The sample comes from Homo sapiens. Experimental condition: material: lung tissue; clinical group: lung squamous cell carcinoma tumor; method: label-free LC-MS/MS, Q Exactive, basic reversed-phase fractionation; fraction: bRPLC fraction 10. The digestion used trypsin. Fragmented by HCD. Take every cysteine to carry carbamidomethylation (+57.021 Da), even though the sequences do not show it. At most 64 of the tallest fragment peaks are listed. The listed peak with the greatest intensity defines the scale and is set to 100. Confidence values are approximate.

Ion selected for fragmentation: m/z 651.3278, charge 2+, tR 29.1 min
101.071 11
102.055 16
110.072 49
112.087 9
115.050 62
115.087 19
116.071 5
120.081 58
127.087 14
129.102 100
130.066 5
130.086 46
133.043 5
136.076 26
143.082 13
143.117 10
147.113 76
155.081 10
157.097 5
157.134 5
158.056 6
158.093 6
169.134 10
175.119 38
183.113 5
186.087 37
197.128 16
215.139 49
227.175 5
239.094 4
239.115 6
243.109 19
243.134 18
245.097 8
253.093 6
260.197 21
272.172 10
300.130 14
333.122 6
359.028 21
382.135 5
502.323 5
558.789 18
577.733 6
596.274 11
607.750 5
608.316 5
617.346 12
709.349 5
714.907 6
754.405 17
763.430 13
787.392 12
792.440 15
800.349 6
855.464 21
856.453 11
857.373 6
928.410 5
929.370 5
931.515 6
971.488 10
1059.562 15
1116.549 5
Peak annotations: 147.113 y_1 +K, 260.197 y_2 +L, 502.323 y_4 +EL, 617.346 y_5 +D, 754.405 y_6 +H, 855.464 y_7 +T, 1059.562 y_9 +GF, 558.789 y_10^2 +G, 115.050 b_1 +(+43.01)-A, 186.087 b_2 +A, 243.109 b_3 +G, 300.130 b_4 +G, 929.370 b_9, 129.102 y_1-H2O, 130.086 y_1-NH3, 158.093 a_2, 215.139 int EL-CO, 227.175 int LL, 239.115 int TH, 243.134 int EL, 253.093 int HD, 382.135 int HDE, 102.055 immonium E, 110.072 immonium H, 120.081 immonium F
Rank 1: (+43.01)-AAGGFTHDELLK (very strong, 99%)
Modifications: carbamylation on the N-terminus | Formula: C57H88N16O19 | Mass error: -0.1 ppm | Backbone bonds with an ion: 11 of 11